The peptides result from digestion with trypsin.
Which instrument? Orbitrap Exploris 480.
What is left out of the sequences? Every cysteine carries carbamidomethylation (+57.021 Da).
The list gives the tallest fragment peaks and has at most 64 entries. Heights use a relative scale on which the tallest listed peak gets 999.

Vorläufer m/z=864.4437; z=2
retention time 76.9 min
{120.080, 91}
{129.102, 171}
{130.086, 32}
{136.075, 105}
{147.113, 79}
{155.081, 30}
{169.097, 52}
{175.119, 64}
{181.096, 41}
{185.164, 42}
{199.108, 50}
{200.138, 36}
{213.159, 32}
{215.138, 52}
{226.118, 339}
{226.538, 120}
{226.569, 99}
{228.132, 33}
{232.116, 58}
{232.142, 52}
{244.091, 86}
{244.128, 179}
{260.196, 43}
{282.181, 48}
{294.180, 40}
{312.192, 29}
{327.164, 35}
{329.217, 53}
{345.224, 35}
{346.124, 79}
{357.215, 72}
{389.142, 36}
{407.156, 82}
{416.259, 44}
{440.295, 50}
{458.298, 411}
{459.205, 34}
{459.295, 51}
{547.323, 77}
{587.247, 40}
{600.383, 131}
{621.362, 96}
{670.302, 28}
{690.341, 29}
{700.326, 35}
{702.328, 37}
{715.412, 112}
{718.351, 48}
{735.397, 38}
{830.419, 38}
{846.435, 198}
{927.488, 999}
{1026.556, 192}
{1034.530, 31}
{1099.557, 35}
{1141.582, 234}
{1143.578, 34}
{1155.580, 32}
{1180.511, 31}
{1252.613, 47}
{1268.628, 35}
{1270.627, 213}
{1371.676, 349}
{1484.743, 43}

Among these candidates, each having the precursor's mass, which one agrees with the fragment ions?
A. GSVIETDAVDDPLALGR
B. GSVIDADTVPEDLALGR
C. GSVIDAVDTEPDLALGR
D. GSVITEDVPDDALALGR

D: GSVITEDVPDDALALGR. Match counts for b and y ions: 11 for A, 8 for B, 8 for C and 15 for D.

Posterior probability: 99%
Fragment matches:
175.119,y1+
232.142,y2+
345.224,y3+
416.259,y4+
600.383,y6+
715.412,y7+
927.488,y9+
1026.556,y10+
1141.582,y11+
1270.627,y12+
1371.676,y13+
1484.743,y14+
244.128,b3+
357.215,b4+
702.328,b7+
1252.613,y12-H2O+
226.118,b3-H2O+
329.217,a4+
185.164,int VI-CO
213.159,int VI
215.138,int IT
346.124,int TED
459.205,int ITED